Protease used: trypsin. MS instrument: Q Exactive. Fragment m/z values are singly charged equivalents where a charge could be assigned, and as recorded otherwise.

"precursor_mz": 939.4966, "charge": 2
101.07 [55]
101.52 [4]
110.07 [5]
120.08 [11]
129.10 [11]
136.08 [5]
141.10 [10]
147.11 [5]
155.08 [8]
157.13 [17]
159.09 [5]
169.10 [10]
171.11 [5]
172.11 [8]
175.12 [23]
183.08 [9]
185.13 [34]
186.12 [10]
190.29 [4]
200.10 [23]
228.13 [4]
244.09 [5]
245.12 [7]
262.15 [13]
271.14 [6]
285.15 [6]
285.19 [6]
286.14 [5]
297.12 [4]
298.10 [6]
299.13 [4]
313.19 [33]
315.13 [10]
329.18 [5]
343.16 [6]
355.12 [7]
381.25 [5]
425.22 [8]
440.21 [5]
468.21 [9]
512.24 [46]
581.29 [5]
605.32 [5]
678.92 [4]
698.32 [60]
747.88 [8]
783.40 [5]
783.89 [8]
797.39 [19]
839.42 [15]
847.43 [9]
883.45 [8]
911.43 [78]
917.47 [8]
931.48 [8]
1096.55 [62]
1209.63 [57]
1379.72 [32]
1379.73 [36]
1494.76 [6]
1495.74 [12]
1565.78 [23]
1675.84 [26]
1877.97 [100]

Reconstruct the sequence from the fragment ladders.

The precursor at m/z 939.4966 with charge 2+ has a neutral mass of 1876.979 Da.

y fragments, read from the C-terminus, starting with one water and one proton (19.018):
y1 175.12: +156.10 = R
y2 262.15: +87.03 = S
y3 425.22: +163.07 = Y
y4 512.24: +87.02 = S
y5 698.32: +186.08 = W
y6 797.39: +99.07 = V
y7 911.43: +114.04 = N
y8 1096.55: +185.12 = K(+57.02)
y9 1209.63: +113.08 = L/I
y11 1379.73: +170.10 = a gap (could be A + V, or G + L/I, in either order)
y12 1494.76: +115.03 = D
y13 1565.78: +71.02 = A
Taking the last y ion from MH+ leaves 312.21 = a gap consistent with R + R

Start at 1.007 (a proton) and follow the b series from the N-terminus:
b2 185.13: +184.12 = a gap (could be A + L/I, in either order)
b3 313.19: +128.06 = Q

Result: <gap 184.12>QAD<gap 170.10>LK(+57.02)NVWSYSR, incomplete where a mass is shown. Any L could be I.

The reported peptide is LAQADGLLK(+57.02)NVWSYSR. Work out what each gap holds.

- LA: calculated 184.121, observed 184.12
- GL: calculated 170.106, observed 170.10
Total: 1876.980 Da calculated, 1876.979 Da from the precursor.

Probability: 90%
Peak assignments: 101.07 = Imm-Q; 136.08 = Imm-Y; 157.13 = a2+; 159.09 = Imm-W; 171.11 = internal GL; 172.11 = internal AQ-CO; 175.12 = y1+; 185.13 = b2+; 200.10 = internal AQ; 244.09 = internal ADG; 245.12 = y2-NH3+; 262.15 = y2+; 271.14 = internal AQA; 285.19 = a3+; 286.14 = internal DGL; 313.19 = b3+; 315.13 = internal QAD; 425.22 = y3+; 512.24 = y4+; 605.32 = y9++; 698.32 = y5+; 747.88 = y12++; 783.40 = y13++; 797.39 = y6+; 847.43 = y14++; 911.43 = y7+; 1096.55 = y8+; 1209.63 = y9+; 1379.73 = y11+; 1494.76 = y12+; 1565.78 = y13+; 1675.84 = y14-H2O+; 1877.97 = precursor+